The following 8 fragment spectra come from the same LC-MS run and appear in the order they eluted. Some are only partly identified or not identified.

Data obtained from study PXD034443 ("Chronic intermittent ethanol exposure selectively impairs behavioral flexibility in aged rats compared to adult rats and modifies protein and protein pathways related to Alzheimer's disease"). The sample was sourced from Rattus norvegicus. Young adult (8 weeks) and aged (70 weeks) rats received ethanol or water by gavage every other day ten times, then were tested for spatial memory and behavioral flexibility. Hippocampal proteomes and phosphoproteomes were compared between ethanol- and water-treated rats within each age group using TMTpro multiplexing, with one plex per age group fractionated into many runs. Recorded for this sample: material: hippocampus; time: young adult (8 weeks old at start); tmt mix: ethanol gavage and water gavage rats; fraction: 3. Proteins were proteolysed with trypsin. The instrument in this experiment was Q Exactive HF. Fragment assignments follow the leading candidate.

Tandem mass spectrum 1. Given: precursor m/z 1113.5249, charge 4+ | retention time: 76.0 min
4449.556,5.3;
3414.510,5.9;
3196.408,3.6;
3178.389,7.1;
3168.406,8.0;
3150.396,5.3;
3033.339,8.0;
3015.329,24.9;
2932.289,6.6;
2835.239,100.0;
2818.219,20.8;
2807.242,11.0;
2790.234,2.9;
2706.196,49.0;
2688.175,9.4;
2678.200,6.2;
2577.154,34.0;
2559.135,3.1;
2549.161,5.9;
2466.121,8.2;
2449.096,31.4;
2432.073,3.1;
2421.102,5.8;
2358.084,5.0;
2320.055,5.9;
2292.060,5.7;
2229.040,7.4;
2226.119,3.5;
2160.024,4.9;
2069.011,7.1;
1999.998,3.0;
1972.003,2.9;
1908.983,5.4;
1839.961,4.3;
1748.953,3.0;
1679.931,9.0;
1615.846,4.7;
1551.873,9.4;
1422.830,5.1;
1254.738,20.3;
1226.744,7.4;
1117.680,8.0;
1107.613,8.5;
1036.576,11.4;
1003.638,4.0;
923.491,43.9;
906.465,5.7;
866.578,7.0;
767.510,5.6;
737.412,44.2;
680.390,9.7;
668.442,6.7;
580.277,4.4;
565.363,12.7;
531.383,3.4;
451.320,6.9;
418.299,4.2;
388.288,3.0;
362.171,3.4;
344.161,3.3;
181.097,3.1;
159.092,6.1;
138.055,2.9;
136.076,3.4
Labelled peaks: 451.320 = y1+ +K(tmtpro); 565.363 = y2+ +N; 680.390 = y3+ +D; 737.412 = y4+ +G; 923.491 = y5+ +W; 1036.576 = y6+ +I; 1107.613 = y7+ +A; 1615.846 = y11+; 418.299 = b1+ +(tmtpro)-I; 531.383 = b2+ +I; 668.442 = b3+ +H; 767.510 = b4+ +V; 866.578 = b5+ +V; 1003.638 = b6+ +H; 1117.680 = b7+ +N; 1254.738 = b8+ +H; 1422.830 = b10+ +PA; 1551.873 = b11+ +E; 1679.931 = b12+ +Q; 1839.961 = b13+ +C(cam); 1999.998 = b14+ +C(cam); 2160.024 = b15+ +C(cam); 2320.055 = b16+ +C(cam); 2449.096 = b17+ +E; 2577.154 = b18+ +Q; 2706.196 = b19+ +E; 2835.239 = b20+ +E; 2932.289 = b21+ +P; 3033.339 = b22+ +T; 3196.408 = b23+ +Y; 3414.510 = b25+ +FA; 906.465 = y5-NH3+; 2432.073 = b17-NH3+; 2559.135 = b18-H2O+; 2688.175 = b19-H2O+; 2818.219 = b20-NH3+; 3015.329 = b22-H2O+; 3178.389 = b23-H2O+; 1226.744 = a8+; 1972.003 = a14+; 2292.060 = a16+; 2421.102 = a17+; 2549.161 = a18+; 2678.200 = a19+; 2807.242 = a20+; 3168.406 = a23+; 344.161 = int. PTY-H2O; 362.171 = int. PTY; 580.277 = int. PTYFA; 136.076 = Y immonium; 159.092 = W immonium
Best match: (tmtpro)-IIHVVHNHPAEQC(cam)C(cam)C(cam)C(cam)EQEEPTYFAIWGDNK(tmtpro) isolated at M+1
Match probability: 99%

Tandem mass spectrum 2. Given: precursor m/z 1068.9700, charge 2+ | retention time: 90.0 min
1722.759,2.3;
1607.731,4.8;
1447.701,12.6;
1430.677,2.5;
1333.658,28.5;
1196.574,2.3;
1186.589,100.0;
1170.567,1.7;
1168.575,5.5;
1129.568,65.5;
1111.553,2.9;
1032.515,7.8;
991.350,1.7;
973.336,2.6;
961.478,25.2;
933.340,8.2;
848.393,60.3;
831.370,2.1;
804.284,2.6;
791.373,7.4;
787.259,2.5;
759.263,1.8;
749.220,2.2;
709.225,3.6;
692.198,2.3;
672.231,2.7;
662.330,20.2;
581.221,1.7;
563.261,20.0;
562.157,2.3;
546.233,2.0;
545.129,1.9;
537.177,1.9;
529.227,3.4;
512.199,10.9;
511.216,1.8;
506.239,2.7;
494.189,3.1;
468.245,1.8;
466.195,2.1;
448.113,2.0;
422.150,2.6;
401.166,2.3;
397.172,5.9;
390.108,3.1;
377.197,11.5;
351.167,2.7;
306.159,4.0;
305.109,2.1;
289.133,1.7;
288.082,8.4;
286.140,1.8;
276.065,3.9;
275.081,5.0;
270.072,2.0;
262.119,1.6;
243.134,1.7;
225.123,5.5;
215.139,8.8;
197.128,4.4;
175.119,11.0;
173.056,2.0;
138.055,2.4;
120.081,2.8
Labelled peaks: 175.119 = y1+ +R; 306.159 = y2+ +M; 377.197 = y3+ +A; 506.239 = y4+ +E; 563.261 = y5+ +G; 662.330 = y6+ +V; 791.373 = y7+ +E; 848.393 = y8+ +G; 961.478 = y9+ +L; 1032.515 = y10+ +A; 1129.568 = y11+ +P; 1186.589 = y12+ +G; 1333.658 = y13+ +F; 1447.701 = y14+ +N; 1607.731 = y15+ +C(cam); 1722.759 = y16+ +D; 243.134 = b2+ +EL; 804.284 = b7+; 289.133 = y2-NH3+; 546.233 = y5-NH3+; 831.370 = y8-NH3+; 1111.553 = y11-H2O+; 1168.575 = y12-H2O+; 1430.677 = y14-NH3+; 225.123 = b2-H2O+; 397.172 = b4-H2O+; 512.199 = b5-H2O+; 672.231 = b6-H2O+; 787.259 = b7-NH3+; 933.340 = b8-H2O+; 991.350 = b9-NH3+; 215.139 = a2+; 173.056 = int. GD; 262.119 = int. NF; 275.081 = int. C(cam)N; 276.065 = int. DC(cam); 286.140 = int. LGD; 288.082 = int. GDD; 390.108 = int. DC(cam)N; 401.166 = int. LGDD; 422.150 = int. C(cam)NF; 448.113 = int. GDDC(cam); 468.245 = int. PALGE; 537.177 = int. DC(cam)NF; 120.081 = F immonium
Best match: ELGDDC(cam)NFGPALGEVGEAMR
Match probability: 99%
Precursor error: +0.1 ppm

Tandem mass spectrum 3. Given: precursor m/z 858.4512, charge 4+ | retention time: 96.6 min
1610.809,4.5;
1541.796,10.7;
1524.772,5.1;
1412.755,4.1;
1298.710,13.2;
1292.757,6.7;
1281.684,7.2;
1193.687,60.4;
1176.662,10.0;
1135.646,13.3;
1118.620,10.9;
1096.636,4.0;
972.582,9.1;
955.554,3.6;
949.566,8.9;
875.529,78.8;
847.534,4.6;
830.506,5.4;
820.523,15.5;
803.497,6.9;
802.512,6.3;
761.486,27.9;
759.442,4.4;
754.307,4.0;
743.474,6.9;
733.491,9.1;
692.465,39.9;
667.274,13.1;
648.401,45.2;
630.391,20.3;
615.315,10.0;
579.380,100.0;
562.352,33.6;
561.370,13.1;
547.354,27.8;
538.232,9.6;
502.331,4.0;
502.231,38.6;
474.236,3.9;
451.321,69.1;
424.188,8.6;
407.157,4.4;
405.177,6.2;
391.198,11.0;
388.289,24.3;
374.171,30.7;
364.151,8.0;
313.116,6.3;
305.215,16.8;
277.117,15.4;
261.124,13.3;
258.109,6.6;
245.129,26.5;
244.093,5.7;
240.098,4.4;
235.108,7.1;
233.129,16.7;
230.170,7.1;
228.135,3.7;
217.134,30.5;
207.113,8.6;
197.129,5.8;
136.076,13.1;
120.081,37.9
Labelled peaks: 451.321 = y1+ +K(tmtpro); 579.380 = y2+ +Q; 692.465 = y3+ +I; 820.523 = y4+ +Q; 949.566 = y5+ +E; 1096.636 = y6+ +F; 1193.687 = y7+ +P; 1292.757 = y8+ +V; 547.354 = b2+ +K(tmtpro)N; 648.401 = b3+ +T; 761.486 = b4+ +L; 875.529 = b5+ +N; 972.582 = b6+ +P; 1135.646 = b7+ +Y; 1298.710 = b8+ +Y; 1412.755 = b9+ +N; 1541.796 = b10+ +E; 561.370 = y2-H2O+; 562.352 = y2-NH3+; 802.512 = y4-H2O+; 803.497 = y4-NH3+; 1176.662 = y7-NH3+; 630.391 = b3-H2O+; 743.474 = b4-H2O+; 955.554 = b6-NH3+; 1118.620 = b7-NH3+; 1281.684 = b8-NH3+; 1524.772 = b10-NH3+; 1610.809 = b11-H2O+; 733.491 = a4+; 847.534 = a5+; 197.129 = int. VP; 207.113 = int. SF-CO; 217.134 = int. PF-CO; 228.135 = int. LN; 233.129 = int. PY-CO; 235.108 = int. SF; 240.098 = int. EQ-H2O; 244.093 = int. NE; 245.129 = int. PF; 258.109 = int. EQ; 261.124 = int. PY; 277.117 = int. FE; 364.151 = int. ESF; 374.171 = int. PFE; 405.177 = int. FEQ; 407.157 = int. YNE; 424.188 = int. PYY; 502.231 = int. PFEQ; 538.232 = int. NPYY; 615.315 = int. PFEQI; 667.274 = int. PYYNE; 754.307 = int. PYYNES; 120.081 = F immonium; 136.076 = Y immonium; 305.215 = whole tag
Best match: K(tmtpro)NTLNPYYNESFSFEVPFEQIQK(tmtpro)
Match probability: 90%
Other possibilities: (tmtpro)-KNTLNPYYNESFSFEVPFEQIQK(tmtpro) (10%)
These differ only in where the modification sits.
Precursor error: +0.4 ppm

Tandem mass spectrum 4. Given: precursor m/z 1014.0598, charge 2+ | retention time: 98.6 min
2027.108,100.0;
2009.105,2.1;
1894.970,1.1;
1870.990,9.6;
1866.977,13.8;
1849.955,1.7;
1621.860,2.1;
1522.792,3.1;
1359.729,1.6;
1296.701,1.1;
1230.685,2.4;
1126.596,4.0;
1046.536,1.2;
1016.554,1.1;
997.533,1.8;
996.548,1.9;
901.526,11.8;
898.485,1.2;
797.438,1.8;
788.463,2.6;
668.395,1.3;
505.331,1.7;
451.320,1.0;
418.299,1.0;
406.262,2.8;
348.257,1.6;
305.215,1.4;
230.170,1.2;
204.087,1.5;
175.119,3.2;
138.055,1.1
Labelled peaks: 175.119 = y1+ +R; 901.526 = y7+; 1016.554 = y8+ +D; 1230.685 = y10+ +TL; 1359.729 = y11+ +E; 1522.792 = y12+ +Y; 1621.860 = y13+ +V; 406.262 = b1+ +(tmtpro)-T; 505.331 = b2+ +V; 668.395 = b3+ +Y; 797.438 = b4+ +E; 898.485 = b5+ +T; 1126.596 = b7+ +LD; 1296.701 = b9+ +IG; 2027.108 = prec+; 305.215 = whole tag
Best match: (tmtpro)-TVYETLDIGW(ox)QLLR
Match probability: 70%

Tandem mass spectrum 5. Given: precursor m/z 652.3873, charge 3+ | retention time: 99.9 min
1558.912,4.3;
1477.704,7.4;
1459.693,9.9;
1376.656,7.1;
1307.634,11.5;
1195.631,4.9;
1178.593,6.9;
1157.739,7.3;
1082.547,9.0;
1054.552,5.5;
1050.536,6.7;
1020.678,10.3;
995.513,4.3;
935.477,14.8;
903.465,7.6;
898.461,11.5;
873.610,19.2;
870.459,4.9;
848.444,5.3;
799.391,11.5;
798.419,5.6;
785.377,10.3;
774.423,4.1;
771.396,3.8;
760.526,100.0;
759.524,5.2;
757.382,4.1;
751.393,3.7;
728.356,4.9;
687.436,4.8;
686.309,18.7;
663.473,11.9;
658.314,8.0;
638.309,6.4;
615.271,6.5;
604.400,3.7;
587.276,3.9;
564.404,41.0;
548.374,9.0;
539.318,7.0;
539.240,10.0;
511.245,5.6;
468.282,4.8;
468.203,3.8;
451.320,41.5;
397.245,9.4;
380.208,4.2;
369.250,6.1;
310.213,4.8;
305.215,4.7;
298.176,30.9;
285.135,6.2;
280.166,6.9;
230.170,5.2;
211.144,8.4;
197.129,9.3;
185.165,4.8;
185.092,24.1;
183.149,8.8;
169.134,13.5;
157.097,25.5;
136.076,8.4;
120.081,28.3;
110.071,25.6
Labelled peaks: 451.320 = y1+ +K(tmtpro); 564.404 = y2+ +L; 663.473 = y3+ +V; 760.526 = y4+ +P; 873.610 = y5+ +L; 1020.678 = y6+ +F; 1157.739 = y7+ +H; 1558.912 = y11+; 185.092 = b2+ +SP; 298.176 = b3+ +L; 397.245 = b4+ +V; 468.282 = b5+ +A; 539.318 = b6+ +A; 798.419 = b8+ +MQ; 935.477 = b9+ +H; 1082.547 = b10+ +F; 1195.631 = b11+ +L; 280.166 = b3-H2O+; 1178.593 = b11-NH3+; 157.097 = a2+; 369.250 = a4+; 1054.552 = a10+; 169.134 = int. PV-CO; 183.149 = int. PL-CO; 197.129 = int. PV; 211.144 = int. PL; 285.135 = int. HF; 310.213 = int. PLV; 468.203 = int. AMQH; 110.071 = H immonium; 120.081 = F immonium; 305.215 = whole tag
Best match: SPLVAAMQHFLPVLK(tmtpro)
Match probability: 99%
Precursor error: +0.1 ppm

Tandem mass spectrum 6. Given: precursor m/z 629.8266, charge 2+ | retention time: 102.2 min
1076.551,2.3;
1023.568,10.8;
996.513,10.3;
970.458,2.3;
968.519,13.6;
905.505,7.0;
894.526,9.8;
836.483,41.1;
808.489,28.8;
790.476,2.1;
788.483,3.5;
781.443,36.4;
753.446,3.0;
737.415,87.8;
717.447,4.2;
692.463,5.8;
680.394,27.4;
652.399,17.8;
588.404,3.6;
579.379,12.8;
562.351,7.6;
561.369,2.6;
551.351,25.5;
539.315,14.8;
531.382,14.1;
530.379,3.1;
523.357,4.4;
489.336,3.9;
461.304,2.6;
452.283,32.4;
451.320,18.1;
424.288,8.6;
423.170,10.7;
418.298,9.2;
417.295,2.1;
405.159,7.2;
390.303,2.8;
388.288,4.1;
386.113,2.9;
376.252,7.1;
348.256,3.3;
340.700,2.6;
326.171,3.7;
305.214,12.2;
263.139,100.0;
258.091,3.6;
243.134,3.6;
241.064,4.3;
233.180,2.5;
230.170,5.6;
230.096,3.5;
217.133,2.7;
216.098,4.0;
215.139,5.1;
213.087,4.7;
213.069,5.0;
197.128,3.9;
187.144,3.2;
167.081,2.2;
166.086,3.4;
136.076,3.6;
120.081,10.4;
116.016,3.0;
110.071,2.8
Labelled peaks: 166.086 = y1+ +F; 263.139 = y2+ +P; 423.170 = y3+ +C(cam); 452.283 = b1+ +(tmtpro)-F; 551.351 = b2+ +V; 680.394 = b3+ +E; 737.415 = b4+ +G; 836.483 = b5+ +V; 996.513 = b6+ +C(cam); 405.159 = y3-H2O+; 424.288 = a1+; 523.357 = a2+; 652.399 = a3+; 808.489 = a5+; 968.519 = a6+; 230.096 = int. C(cam)P-CO; 258.091 = int. C(cam)P; 120.081 = F immonium; 305.214 = whole tag
Best match: (tmtpro)-FVEGVC(cam)PF
Match probability: 99%
Precursor error: -0.1 ppm

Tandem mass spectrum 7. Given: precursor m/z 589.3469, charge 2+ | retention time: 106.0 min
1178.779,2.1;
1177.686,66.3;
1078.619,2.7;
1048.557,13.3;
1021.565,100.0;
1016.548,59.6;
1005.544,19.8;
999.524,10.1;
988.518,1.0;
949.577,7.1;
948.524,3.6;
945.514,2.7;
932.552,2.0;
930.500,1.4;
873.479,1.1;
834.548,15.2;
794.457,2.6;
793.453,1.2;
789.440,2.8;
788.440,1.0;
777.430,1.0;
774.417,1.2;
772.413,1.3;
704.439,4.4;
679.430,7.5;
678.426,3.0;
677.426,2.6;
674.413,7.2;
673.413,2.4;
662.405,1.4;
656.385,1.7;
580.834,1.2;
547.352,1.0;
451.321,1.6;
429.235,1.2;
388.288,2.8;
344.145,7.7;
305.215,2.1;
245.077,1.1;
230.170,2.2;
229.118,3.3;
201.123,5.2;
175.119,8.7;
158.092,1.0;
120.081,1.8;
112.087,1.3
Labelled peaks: no ion series assigned
Best match: unknown

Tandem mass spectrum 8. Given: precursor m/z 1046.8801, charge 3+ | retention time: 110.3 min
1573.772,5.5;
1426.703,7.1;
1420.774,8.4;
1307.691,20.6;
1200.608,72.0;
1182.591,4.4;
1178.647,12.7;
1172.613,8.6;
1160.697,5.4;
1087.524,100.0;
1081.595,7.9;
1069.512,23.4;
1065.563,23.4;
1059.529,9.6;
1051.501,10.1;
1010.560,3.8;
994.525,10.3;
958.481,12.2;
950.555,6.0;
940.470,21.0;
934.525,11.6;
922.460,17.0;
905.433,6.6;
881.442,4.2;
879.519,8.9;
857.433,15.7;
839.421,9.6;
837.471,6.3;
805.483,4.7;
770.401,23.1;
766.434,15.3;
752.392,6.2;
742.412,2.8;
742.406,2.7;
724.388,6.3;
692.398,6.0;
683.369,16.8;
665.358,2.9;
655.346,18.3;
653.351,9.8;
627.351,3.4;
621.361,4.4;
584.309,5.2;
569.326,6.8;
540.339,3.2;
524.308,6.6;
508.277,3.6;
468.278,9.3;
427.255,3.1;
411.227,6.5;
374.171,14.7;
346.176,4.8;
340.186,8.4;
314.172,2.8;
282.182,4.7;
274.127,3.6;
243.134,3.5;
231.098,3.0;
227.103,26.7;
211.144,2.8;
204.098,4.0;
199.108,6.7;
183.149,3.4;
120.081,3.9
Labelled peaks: 204.098 = y2+ +AN; 468.278 = b1+ +(tmtpro)-Y; 569.326 = b2+ +T; 683.369 = b3+ +N; 770.401 = b4+ +S; 857.433 = b5+ +S; 958.481 = b6+ +T; 1087.524 = b7+ +E; 1200.608 = b8+ +I; 1426.703 = b10+ +PE; 1573.772 = b11+ +F; 665.358 = b3-H2O+; 752.392 = b4-H2O+; 839.421 = b5-H2O+; 940.470 = b6-H2O+; 1069.512 = b7-H2O+; 1182.591 = b8-H2O+; 742.406 = a4+; 1059.529 = a7+; 1172.613 = a8+; 183.149 = int. IP-CO; 199.108 = int. PE-CO; 211.144 = int. IP; 227.103 = int. PE; 231.098 = int. TE; 243.134 = int. EI; 282.182 = int. PIA; 314.172 = int. EIA; 340.186 = int. EIP; 374.171 = int. PEF; 411.227 = int. IAPE; 427.255 = int. EIAL; 508.277 = int. PIAPE; 524.308 = int. PEIAL; 584.309 = int. PEFPI; 621.361 = int. PIAPEI; 653.351 = int. PEIALE; 655.346 = int. PEFPIA; 120.081 = F immonium
Best match: (tmtpro)-YTNSSTEIPEFPIAPEIALELLMAAN
Match probability: 90%
Precursor error: +0.6 ppm